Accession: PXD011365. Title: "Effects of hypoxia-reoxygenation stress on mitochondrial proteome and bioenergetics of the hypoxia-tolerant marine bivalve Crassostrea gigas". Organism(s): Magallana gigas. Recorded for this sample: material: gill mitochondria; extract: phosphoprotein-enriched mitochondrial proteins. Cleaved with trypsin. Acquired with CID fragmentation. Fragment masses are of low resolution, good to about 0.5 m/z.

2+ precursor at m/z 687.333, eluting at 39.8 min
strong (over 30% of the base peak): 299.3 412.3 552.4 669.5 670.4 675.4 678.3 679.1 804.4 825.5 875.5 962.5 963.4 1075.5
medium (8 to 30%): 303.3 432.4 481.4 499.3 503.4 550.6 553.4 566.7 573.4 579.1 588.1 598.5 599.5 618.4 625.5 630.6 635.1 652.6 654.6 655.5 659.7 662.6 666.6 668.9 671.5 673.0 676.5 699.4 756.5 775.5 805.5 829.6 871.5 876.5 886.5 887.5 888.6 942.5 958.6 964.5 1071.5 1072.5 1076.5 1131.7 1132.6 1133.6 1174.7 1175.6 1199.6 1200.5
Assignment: [Carbamidomethyl]-AAVISAEGDAEGAR
Conf.: 75%
Measured neutral mass: 1372.651 Da
Peaks accounted for:
* 303.3 = y3+
* 432.4 = y4+
* 503.4 = y5+
* 618.4 = y6+
* 675.4 = y7+
* 804.4 = y8+
* 875.5 = y9+
* 962.5 = y10+
* 1075.5 = y11+
* 1174.7 = y12+
* 588.1 = y12++
* 299.3 = b3+
* 412.3 = b4+
* 499.3 = b5+
* 699.4 = b7+
* 756.5 = b8+
* 871.5 = b9+
* 942.5 = b10+
* 1071.5 = b11+
* 1199.6 = b13+
* 481.4 = b5-H2O+
* 552.4 = b6-H2O+
* 678.3 = precursor-H2O++
* 553.4 = b6-H2O+ iso1
* 676.5 = y7+ iso1
* 805.5 = y8+ iso1
* 876.5 = y9+ iso1
* 963.4 = y10+ iso1
* 1072.5 = b11+ iso1
* 1076.5 = y11+ iso1
* 1175.6 = y12+ iso1
* 1200.5 = b13+ iso1